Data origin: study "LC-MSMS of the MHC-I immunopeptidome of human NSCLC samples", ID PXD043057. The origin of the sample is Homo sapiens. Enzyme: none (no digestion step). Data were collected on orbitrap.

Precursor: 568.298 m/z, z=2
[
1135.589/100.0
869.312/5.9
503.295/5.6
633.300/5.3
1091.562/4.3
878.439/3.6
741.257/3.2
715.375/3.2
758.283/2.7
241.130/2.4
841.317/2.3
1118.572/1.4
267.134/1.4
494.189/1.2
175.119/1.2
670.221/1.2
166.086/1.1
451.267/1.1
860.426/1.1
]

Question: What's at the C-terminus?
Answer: Arginine (R)

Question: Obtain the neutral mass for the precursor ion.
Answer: Result 1134.581 Da; calc: (m/z − 1.00728) × 2.

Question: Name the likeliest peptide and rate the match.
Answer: TRYPDVQTR (high, 99%)

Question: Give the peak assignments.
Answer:
* 175.119 = y1
* 241.130 = b2-NH3
* 503.295 = y4
* 633.300 = b5
* 715.375 = y6
* 860.426 = b7
* 878.439 = y7
* 1135.589 = parent